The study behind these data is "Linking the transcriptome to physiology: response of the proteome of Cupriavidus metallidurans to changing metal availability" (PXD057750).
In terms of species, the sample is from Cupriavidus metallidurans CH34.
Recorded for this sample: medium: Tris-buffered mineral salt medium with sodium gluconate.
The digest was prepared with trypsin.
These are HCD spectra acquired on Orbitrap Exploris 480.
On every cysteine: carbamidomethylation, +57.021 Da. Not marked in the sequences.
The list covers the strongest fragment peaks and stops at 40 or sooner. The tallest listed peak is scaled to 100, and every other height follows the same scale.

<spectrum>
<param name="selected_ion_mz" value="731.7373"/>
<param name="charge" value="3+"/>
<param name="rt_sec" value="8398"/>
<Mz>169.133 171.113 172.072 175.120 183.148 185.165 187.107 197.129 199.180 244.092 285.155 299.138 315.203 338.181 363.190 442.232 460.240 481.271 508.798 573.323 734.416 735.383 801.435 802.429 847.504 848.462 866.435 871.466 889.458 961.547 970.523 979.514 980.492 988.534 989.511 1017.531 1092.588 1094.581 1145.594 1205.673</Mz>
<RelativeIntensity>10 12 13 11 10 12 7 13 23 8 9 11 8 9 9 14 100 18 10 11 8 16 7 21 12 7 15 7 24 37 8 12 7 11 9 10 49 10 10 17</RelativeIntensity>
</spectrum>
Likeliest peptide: LIGLEHALNMIVSGTAIPSEK
Est. probability: 0.98
Other possibilities: nothing close
Formula: C97H165N25O30S; Calculated mass: 2192.1875 Da; Precursor mass error: +1.2 ppm; Explained intensity: 62%; Cleavages seen: 10 of 20; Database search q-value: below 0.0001; Source protein: Fused 3-hydroxybutyryl-CoA epimerase and delta(3)-cis-delta(2)-trans-enoyl-CoA isomerase and enoyl-CoA hydratase 3-hydroxyacyl-CoA dehydrogenase (fadB, Q1LM92); Order not shown by the fragments: L1-A7, G14-A16, S19-K21
Peak assignments: y3 = 363.190; y4 = 460.240; y5 = 573.323; y8 = 802.429; y9 = 889.458; y10 = 988.534; b7 = 734.416; b8 = 847.504; b9 = 961.547; b9^2 = 481.271; b10 = 1092.588; b11 = 1205.673; y4-18 = 442.232; y10-18 = 970.523; a2 = 199.180; internal IG = 171.113; internal VS = 187.107